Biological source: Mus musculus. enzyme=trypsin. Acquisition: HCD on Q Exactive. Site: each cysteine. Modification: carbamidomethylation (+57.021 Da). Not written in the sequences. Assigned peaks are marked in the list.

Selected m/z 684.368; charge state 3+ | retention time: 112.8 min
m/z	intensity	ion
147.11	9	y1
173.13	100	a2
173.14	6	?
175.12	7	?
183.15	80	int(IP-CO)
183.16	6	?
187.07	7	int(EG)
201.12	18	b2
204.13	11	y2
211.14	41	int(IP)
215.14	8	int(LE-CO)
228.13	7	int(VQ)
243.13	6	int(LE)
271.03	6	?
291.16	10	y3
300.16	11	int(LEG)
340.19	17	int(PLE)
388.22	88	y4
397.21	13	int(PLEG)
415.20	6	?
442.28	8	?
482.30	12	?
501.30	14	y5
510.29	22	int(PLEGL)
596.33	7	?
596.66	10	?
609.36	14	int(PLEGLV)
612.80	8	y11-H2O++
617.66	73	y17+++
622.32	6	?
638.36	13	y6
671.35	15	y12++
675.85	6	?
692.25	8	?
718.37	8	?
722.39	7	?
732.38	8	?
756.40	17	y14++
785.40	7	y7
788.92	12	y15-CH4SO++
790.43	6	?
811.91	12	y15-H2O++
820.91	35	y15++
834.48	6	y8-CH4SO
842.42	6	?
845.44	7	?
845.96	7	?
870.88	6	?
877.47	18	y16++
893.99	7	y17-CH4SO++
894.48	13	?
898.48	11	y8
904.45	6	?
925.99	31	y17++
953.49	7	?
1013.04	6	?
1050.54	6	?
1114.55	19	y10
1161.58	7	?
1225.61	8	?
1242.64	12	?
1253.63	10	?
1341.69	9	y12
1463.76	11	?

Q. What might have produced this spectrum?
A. SIPLEGLVQSELM[+15.9949]HLPSGK
Assignment confidence: firm, 99%